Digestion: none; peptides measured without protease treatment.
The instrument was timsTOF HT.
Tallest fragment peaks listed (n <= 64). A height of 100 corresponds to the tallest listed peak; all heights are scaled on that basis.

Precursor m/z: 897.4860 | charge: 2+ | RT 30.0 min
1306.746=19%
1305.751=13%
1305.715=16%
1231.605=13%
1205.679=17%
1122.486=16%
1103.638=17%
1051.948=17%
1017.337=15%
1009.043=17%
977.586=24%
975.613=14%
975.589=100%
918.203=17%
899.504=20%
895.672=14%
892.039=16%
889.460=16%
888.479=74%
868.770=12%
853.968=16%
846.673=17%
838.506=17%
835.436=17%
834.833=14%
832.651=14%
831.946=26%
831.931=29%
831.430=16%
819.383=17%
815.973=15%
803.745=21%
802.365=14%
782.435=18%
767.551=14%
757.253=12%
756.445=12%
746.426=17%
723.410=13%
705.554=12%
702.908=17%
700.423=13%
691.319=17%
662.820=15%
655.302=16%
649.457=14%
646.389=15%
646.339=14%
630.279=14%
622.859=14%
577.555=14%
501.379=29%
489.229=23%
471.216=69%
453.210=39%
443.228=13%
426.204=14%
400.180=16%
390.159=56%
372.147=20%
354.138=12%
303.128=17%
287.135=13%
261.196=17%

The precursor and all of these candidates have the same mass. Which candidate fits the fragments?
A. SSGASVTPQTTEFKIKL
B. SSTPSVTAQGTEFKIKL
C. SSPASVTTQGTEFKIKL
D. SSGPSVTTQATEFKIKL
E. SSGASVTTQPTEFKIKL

Choice E (SSGASVTTQPTEFKIKL). Compare the matched b and y ions: 9 for A, 3 for B, 3 for C, 3 for D and 13 for E.

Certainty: 0.99
Annotated peaks: 975.589 y8, 888.479 parent-H2O++, 471.216 b6-H2O, 390.159 b5, 831.931 b16++, 501.379 y4, 489.229 b6, 372.147 b5-H2O, 1306.746 y11 iso1, 819.383 b9, 702.908 y12++, 691.319 b8, 746.426 y13++, 303.128 b4, 1103.638 y9, 853.968 y16++, 802.365 b9-NH3, 1305.751 y11